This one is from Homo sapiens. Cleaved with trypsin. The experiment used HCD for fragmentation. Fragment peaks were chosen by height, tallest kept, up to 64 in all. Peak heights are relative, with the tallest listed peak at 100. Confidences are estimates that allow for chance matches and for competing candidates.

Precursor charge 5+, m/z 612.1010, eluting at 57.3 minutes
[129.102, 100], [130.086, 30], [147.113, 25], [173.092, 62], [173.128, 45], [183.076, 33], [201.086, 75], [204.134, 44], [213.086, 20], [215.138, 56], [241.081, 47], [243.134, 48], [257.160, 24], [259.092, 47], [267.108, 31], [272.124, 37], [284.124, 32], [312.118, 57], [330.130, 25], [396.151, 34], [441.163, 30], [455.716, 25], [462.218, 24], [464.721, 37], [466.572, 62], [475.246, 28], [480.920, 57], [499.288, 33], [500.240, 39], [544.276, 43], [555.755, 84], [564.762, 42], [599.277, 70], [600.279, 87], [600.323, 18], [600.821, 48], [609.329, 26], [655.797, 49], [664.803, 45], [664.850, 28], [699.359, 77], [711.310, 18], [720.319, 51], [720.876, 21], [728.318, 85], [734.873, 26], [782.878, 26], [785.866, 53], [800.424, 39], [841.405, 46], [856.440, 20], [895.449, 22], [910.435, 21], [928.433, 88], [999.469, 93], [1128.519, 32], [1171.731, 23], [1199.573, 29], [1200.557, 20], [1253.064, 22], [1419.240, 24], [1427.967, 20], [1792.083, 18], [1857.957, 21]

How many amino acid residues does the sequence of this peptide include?
Peptide length = 27 residues.

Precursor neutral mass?
3055.469 Da, where the mass equals 5 times (m/z − 1.00728).

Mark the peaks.
129.102,y_1-H2O+
130.086,y_1-NH3+
147.113,y_1+
173.092,int(EA-CO)
183.076,int(EA-H2O)
201.086,int(EA)
204.134,y_2+
215.138,int(LE-CO)
241.081,int(EE-H2O)
243.134,int(LE)
257.160,b_2+
259.092,int(EE)
267.108,int(EH)
272.124,int(AEA)
312.118,int(EAE-H2O)
330.130,int(EAE)
396.151,int(EHE)
455.716,y_8-H2O++
462.218,y_4+
464.721,y_8++
499.288,b_4+
500.240,y_9++
544.276,b_9++
555.755,y_10-H2O++
564.762,y_10++
599.277,y_5+
600.279,y_11++
600.821,b_10++
655.797,y_12-H2O++
664.803,y_12++
664.850,b_11++
699.359,b_6+
720.319,y_13-H2O++
728.318,y_6+
734.873,b_13-H2O++
785.866,y_14++
800.424,b_14++
841.405,y_7+
856.440,b_15-NH3++
910.435,y_8-H2O+
928.433,y_8+
999.469,y_9+
1128.519,y_10+

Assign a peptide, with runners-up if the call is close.
KQLEAEKMELQSALEEAEASLEHEEGK
Estimated probability: 0.99